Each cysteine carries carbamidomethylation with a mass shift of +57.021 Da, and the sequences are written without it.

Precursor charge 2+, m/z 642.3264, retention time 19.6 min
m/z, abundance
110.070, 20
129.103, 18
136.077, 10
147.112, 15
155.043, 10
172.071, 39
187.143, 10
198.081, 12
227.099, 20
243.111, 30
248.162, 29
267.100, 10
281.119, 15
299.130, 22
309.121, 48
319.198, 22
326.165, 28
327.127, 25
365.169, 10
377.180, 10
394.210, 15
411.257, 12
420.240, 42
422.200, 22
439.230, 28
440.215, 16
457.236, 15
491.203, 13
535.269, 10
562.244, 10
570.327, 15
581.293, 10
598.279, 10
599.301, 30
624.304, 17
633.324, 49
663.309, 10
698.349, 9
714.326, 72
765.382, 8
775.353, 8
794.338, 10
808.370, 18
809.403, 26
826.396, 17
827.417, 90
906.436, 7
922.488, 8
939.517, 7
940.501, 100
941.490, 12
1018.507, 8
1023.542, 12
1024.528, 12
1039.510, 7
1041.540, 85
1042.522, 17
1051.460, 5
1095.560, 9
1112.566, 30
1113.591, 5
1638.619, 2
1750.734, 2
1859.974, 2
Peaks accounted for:
m/z 599.301: y4
m/z 714.326: y5
m/z 827.417: y6
m/z 940.501: y7
m/z 1041.540: y8
m/z 243.111: b2
m/z 457.236: b4
m/z 570.327: b5
m/z 581.293: y4-18
m/z 809.403: y6-18
m/z 922.488: y7-18
m/z 1023.542: y8-18
m/z 1024.528: y8-17
m/z 327.127: b3-17
m/z 439.230: b4-18
m/z 440.215: b4-17
m/z 633.324: precursor-18^2
m/z 110.070: immonium H
Ranking:
- NQTLLDHWTR	about even
- NQLTLDHWTR	less likely
Two adjacent residues could be the other way round.
Measured neutral mass: 1282.638 Da

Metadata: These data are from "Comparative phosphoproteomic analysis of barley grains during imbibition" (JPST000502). Conditions of this sample: organism: Hordeum vulgare; strain: Golden Promise; material: embryo; extract: phosphopeptide enrichment (HAMMOC, titania). Digest: trypsin. Mass spectrometer: TripleTOF 5600.